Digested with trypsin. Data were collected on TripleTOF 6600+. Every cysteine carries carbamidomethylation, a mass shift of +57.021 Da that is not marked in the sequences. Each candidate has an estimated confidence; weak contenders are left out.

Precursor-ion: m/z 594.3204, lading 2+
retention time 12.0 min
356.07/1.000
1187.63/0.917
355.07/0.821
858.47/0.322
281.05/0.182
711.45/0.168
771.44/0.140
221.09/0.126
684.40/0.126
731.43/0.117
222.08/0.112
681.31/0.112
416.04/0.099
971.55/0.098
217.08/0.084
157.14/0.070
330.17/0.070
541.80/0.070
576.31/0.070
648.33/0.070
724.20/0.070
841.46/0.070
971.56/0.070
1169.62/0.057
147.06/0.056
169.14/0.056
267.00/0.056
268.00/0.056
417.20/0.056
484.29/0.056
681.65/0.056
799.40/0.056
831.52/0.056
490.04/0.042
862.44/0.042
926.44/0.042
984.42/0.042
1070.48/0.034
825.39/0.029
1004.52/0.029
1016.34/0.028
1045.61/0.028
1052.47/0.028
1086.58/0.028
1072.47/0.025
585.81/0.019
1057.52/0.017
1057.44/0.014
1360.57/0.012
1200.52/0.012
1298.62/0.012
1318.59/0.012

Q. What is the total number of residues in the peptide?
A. The peptide has 11 residues.

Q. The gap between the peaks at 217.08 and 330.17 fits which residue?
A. Subtraction gives 113.09, which matches the residue mass of leucine or isoleucine (L/I) (113.08).

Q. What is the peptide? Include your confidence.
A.
  TDLSSTVLHSK (90%)

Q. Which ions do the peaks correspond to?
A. 484.29 [y4] | 684.40 [y6] | 771.44 [y7] | 858.47 [y8] | 971.55 [y9] | 1086.58 [y10] | 217.08 [b2] | 330.17 [b3] | 417.20 [b4] | 585.81 [precursor-17^2] | 1187.63 [precursor]